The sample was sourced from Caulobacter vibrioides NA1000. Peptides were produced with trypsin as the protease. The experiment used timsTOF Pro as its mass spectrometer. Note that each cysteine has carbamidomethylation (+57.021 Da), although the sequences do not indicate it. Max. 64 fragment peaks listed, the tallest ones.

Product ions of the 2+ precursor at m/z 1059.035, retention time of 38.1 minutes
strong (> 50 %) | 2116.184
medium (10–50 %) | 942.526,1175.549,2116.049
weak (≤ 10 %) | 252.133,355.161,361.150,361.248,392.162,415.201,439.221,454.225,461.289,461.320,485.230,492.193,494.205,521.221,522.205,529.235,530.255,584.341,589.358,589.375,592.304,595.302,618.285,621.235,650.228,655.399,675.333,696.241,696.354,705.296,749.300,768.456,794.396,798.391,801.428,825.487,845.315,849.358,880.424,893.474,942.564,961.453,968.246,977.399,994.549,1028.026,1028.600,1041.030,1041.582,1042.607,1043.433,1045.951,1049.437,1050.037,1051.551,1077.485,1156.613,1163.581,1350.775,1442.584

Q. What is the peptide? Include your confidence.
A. VNM[+15.9949]MEQVLDVPQQEVITK
How sure: 90%
Alternatives: VNMM[+15.9949]EQVLDVPQQEVITK - 5%
Same sequence; the site is what is uncertain.

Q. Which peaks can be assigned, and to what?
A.
| m/z | ion |
|---|---|
| 361.248 | y3 +ITK |
| 589.358 | y5 +EV |
| 942.526 | y8 +PQQ |
| 1041.582 | y9 +V |
| 1156.613 | y10 +D |
| 361.150 | b3 +VNM[+15.9949] |
| 492.193 | b4 +M |
| 621.235 | b5 +E |
| 749.300 | b6 +Q |
| 961.453 | b8 +VL |
| 1175.549 | b10 +DV |
| 1350.775 | y12-H2O |
| 1050.037 | prec-H2O^2+ |

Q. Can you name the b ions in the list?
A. b3, b4, b5, b6, b8 and b10.